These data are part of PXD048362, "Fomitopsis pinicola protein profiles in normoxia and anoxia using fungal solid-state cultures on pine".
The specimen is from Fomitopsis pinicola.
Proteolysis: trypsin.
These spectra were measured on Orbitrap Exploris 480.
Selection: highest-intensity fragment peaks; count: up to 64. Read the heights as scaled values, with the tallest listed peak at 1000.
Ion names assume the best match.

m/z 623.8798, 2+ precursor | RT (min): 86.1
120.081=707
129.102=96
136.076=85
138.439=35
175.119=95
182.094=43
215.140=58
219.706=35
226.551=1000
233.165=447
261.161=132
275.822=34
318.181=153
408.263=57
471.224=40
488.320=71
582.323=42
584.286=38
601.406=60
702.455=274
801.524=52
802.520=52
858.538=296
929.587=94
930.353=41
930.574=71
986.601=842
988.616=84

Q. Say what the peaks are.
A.
120.081 → Imm-F
175.119 → y1
215.140 → int(TL)
233.165 → a2
261.161 → b2
318.181 → b3
488.320 → y4
601.406 → y5
702.455 → y6
801.524 → y7
858.538 → y8
929.587 → y9
986.601 → y10

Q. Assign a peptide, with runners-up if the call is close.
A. FLGAGVTLSLLR (almost certain, 99%)

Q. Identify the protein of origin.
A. Uncharacterized protein (FOMPIDRAFT_161733, S8FP49, Fomitopsis schrenkii), residues 107 to 118.

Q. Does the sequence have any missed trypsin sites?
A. No site was missed.

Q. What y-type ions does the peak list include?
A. y1, y4, y5, y6, y7, y8, y9 and y10.

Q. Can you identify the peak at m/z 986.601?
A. That's y10 at m/z 986.601, in other words the last 10 residues (GAGVTLSLLR), charge 1+.